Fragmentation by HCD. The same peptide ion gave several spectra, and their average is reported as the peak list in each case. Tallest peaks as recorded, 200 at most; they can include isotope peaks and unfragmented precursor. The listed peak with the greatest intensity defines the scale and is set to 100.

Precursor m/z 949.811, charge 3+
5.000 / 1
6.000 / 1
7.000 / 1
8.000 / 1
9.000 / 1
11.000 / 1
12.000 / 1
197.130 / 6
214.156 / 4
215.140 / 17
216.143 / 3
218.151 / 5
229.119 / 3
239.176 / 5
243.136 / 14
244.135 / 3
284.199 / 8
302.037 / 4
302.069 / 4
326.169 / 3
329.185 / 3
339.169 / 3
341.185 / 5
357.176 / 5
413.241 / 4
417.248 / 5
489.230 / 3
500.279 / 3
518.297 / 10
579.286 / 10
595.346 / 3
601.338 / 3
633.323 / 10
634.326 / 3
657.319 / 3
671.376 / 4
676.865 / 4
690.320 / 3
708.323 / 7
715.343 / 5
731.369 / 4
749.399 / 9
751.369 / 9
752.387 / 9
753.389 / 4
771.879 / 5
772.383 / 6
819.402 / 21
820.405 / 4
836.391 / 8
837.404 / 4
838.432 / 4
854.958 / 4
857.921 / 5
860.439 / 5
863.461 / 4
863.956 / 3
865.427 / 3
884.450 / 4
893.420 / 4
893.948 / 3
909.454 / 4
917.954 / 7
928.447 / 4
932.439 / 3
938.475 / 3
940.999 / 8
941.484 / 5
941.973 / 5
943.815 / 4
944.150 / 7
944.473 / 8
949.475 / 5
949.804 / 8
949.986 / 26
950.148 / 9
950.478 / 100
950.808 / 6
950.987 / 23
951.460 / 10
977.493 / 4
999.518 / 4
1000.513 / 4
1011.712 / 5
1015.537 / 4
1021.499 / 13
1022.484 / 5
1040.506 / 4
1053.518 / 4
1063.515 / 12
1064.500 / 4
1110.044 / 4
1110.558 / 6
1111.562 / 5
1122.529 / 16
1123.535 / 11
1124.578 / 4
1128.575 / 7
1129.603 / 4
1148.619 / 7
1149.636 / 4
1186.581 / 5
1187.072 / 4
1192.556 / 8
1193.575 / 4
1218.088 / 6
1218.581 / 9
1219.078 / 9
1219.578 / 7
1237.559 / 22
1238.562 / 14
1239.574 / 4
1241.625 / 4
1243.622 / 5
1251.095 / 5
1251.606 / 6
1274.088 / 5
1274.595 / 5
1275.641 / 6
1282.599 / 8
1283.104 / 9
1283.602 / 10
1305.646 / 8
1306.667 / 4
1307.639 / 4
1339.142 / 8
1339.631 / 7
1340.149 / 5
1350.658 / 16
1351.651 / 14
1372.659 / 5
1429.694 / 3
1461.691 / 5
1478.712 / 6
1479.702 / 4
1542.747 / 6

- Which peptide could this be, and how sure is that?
  ELNDKGIKTEQLQLDTAMWDTAQAK
Match probability: 0.99
Other candidates: none

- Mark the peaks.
  y2 at 218.15, y4 at 417.25, y5 at 518.30, y6 at 633.32, y7 at 819.40, y9 at 1021.50, y10 at 1122.53, y11 at 1237.56, y12 at 1350.66, y13 at 1478.71, y15++ at 860.44, y20++ at 1124.58, b2 at 243.14, b3 at 357.18, b6 at 657.32, b9++ at 500.28, b10 at 1128.58, b13++ at 749.40, b15++ at 863.46, y8-H2O at 932.44, y13-NH3 at 1461.69, b3-H2O at 339.17, b7-H2O at 752.39, b10-H2O at 1110.56, b12-NH3++ at 676.87, b15-NH3++ at 854.96, b17-NH3++ at 941.00, b23-H2O++ at 1306.67, a2 at 215.14, a3 at 329.19, prec-H2O+++ at 943.82, prec+++ at 949.80, LD internal at 229.12, DK internal at 244.14, a2 iso1 at 216.14, y6 iso1 at 634.33, b7-H2O iso1 at 753.39, y7 iso1 at 820.41, b15++ iso1 at 863.96, prec-H2O+++ iso1 at 944.15, prec-H2O+++ iso2 at 944.47, prec+++ iso1 at 950.15, b10-H2O iso1 at 1111.56, y10 iso1 at 1123.54, y11 iso1 at 1238.56, y11 iso2 at 1239.57, y12 iso1 at 1351.65, y13 iso1 at 1479.70

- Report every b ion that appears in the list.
  b2, b3, b6, b9, b10, b13 and b15.

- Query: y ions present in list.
  y2, y4, y5, y6, y7, y9, y10, y11, y12, y13, y15 and y20.

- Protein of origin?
  D-galactose/methyl-galactoside binding periplasmic protein MglB (mglB, P0AEE5), residues 188 to 212.